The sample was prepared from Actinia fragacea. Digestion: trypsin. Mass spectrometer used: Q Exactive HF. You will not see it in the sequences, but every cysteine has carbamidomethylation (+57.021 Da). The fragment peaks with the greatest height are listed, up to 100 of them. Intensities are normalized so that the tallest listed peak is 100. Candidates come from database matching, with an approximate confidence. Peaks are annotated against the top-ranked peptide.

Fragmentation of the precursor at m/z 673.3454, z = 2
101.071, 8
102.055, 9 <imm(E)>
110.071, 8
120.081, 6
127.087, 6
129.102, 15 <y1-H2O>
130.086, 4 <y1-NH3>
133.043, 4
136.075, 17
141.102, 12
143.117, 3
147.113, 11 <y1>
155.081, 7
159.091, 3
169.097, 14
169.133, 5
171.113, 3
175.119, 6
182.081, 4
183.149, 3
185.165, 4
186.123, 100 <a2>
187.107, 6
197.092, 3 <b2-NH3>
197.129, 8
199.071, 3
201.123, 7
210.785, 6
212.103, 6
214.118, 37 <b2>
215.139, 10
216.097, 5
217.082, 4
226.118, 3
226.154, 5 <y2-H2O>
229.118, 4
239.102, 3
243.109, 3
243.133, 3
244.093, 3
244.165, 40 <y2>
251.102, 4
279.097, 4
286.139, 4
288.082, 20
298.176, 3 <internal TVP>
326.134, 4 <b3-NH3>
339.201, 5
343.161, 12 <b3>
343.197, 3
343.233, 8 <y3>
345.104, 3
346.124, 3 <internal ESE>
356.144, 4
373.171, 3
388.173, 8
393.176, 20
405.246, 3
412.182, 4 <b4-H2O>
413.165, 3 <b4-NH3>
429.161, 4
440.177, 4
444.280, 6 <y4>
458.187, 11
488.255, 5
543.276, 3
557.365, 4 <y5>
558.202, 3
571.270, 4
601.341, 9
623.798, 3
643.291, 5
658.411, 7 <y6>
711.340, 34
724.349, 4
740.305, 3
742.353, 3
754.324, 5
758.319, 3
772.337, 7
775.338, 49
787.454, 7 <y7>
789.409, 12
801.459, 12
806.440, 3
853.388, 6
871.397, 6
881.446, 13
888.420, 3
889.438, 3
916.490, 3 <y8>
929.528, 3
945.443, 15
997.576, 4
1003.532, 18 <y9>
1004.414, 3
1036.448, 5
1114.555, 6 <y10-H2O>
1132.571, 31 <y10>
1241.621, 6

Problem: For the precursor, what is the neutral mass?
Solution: The expression (m/z − 1.00728) × 2 evaluates to 1344.676 Da.

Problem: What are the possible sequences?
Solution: NVESEETLTVPK [secure]

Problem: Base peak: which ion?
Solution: m/z 186.123: a2, the first 2 residues (NV), charge 1+, minus CO.

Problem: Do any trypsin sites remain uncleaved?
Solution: No missed sites.